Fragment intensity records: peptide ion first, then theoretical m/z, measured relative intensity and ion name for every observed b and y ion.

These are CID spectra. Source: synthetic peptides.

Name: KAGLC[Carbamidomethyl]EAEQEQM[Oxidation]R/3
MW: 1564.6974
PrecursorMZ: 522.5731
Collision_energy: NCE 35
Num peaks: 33
175.119 80 y1
200.139 20 b2
225.610 40 y3 2+
257.161 20 b3
265.641 20 b5 2+
290.131 90 y4 2+
322.154 270 y2
330.163 110 b6 2+
354.161 410 y5 2+
365.681 220 b7 2+
370.245 320 b4
418.682 160 y6 2+
430.203 599 b8 2+
450.213 799 y3
454.201 120 y7 2+
494.232 629 b9 2+
530.276 140 b5
558.753 360 b10 2+
579.255 999 y4
598.737 90 y9 2+
622.782 240 b11 2+
655.279 10 y10 2+
659.318 390 b6
683.790 30 y11 2+
696.300 260 b12 2+
707.314 739 y5
719.308 60 y12 2+
730.355 480 b7
836.357 180 y6
859.398 539 b8
907.394 40 y7
987.456 60 b9
1116.499 30 b10

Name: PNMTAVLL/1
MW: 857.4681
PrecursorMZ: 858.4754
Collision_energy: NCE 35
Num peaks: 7
343.143 120 b3
444.191 90 b4
515.228 240 b5
516.339 50 y5
614.297 999 b6
647.380 20 y6
727.381 959 b7

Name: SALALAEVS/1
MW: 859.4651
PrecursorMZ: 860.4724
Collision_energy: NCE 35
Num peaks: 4
456.282 30 b5
527.319 40 b6
656.361 190 b7
755.430 999 b8

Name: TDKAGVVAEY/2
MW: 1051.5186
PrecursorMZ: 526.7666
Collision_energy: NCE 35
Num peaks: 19
182.081 410 y1
217.082 80 b2
311.124 190 y2
345.177 80 b3
371.708 70 b8 2+
382.161 280 y3
416.214 60 b4
418.729 30 y8 2+
436.230 799 b9 2+
473.235 60 b5
481.229 420 y4
572.304 589 b6
580.298 40 y5
637.319 50 y6
671.372 649 b7
708.356 140 y7
742.409 490 b8
836.451 200 y8
871.452 999 b9